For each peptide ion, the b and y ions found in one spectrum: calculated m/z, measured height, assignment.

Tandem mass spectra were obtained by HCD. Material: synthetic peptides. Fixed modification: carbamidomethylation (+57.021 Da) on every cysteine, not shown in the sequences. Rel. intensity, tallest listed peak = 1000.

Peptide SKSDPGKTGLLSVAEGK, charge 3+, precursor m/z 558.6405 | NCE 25
147.113 10 = y1 / 204.134 120 = y2 / 216.134 230 = b2 /
303.166 30 = b3 / 333.177 20 = y3 / 352.203 20 = y7++ /
401.209 20 = b8++ / 404.214 40 = y4 / 418.193 380 = b4 /
429.719 20 = b9++ / 486.261 60 = b10++ / 487.779 20 = y10++ /
503.282 40 = y5 / 542.803 80 = b11++ / 551.827 20 = y11++ /
572.267 30 = b6 / 580.338 20 = y12++ / 586.320 30 = b12++ /
590.314 170 = y6 / 628.864 1000 = y13++ / 635.854 20 = b13++ /
671.372 20 = b14++ / 686.378 70 = y14++ / 700.362 40 = b7 /
703.398 110 = y7 / 729.894 610 = y15++ / 735.894 70 = b15++ /
764.404 10 = b16++ / 816.483 20 = y8 / 873.504 60 = y9 /
971.516 20 = b10 / 974.552 60 = y10

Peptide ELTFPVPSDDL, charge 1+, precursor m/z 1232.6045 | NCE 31
243.134 30 = b2 / 247.129 30 = y2 / 344.182 100 = b3 /
449.188 40 = y4 / 546.241 1000 = y5 / 588.303 40 = b5 /
742.362 140 = y7 / 889.430 70 = y8

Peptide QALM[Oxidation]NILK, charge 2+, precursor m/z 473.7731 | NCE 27
147.113 1000 = y1 / 200.103 170 = b2 / 260.197 650 = y2 /
313.187 60 = b3 / 317.683 50 = y5++ / 373.281 130 = y3 /
374.225 570 = y6++ / 409.744 60 = y7++ / 487.324 670 = y4 /
574.265 20 = b5 / 634.359 730 = y5 / 687.349 30 = b6 /
747.443 530 = y6 / 800.433 30 = b7 / 818.480 160 = y7

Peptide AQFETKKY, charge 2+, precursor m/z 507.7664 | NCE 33
182.081 190 = y1 / 200.103 970 = b2 / 310.176 310 = y2 /
334.684 10 = y5++ / 347.171 100 = b3 / 408.219 120 = y6++ /
417.229 20 = b7++ / 438.271 150 = y3 / 472.248 80 = y7++ /
476.214 20 = b4 / 539.319 260 = y4 / 577.262 10 = b5 /
668.361 260 = y5 / 705.357 10 = b6 / 815.430 1000 = y6 /
833.452 40 = b7 / 943.488 20 = y7

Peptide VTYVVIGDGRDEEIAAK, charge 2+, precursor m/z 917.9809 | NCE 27
147.113 590 = y1 / 201.123 280 = b2 / 218.150 770 = y2 /
289.187 830 = y3 / 364.187 410 = b3 / 402.271 340 = y4 /
463.255 1000 = b4 / 562.324 500 = b5 / 660.356 140 = y6 /
675.408 160 = b6 / 686.857 170 = y13++ / 717.349 440 = b13++ /
773.891 210 = b14++ / 775.383 140 = y7 / 809.410 160 = b15++ /
817.923 580 = y15++ / 847.456 200 = b8 / 868.447 270 = y16++ /
988.506 660 = y9 / 1103.533 270 = y10 / 1160.554 910 = y11 /
1175.605 160 = b11 / 1273.638 720 = y12 / 1372.707 600 = y13 /
1433.691 580 = b13 / 1546.775 350 = b14 / 1617.812 490 = b15 /
1688.849 350 = b16

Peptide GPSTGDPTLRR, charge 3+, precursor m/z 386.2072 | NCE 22
155.081 140 = b2 / 175.119 20 = y1 / 242.114 30 = b3 /
321.706 640 = y5++ / 379.219 10 = y6++ / 407.730 180 = y7++ /
458.254 240 = y8++ / 501.770 1000 = y9++ / 515.210 20 = b6

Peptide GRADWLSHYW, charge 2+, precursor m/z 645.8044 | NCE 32
205.097 560 = y1 / 214.130 20 = b2 / 368.160 360 = y2 /
400.194 260 = b4 / 462.228 740 = b8++ / 505.219 110 = y3 /
543.759 260 = b9++ / 586.273 150 = b5 / 592.251 70 = y4 /
699.357 310 = b6 / 786.389 1000 = b7 / 891.415 40 = y6 /
923.448 650 = b8 / 1077.479 30 = y8 / 1086.512 100 = b9

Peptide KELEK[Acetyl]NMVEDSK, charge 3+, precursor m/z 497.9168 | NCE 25
147.113 80 = y1 / 234.145 290 = y2 / 258.145 30 = b2 /
289.145 70 = y5++ / 335.692 100 = b5++ / 349.172 110 = y3 /
354.665 70 = y6++ / 371.229 100 = b3 / 392.714 330 = b6++ /
458.234 200 = b7++ / 478.214 900 = y4 / 496.740 60 = y8++ /
500.271 120 = b4 / 507.768 10 = b8++ / 577.283 1000 = y5 /
670.377 140 = b5 / 708.323 290 = y6 / 784.420 460 = b6 /
822.366 180 = y7 / 915.460 200 = b7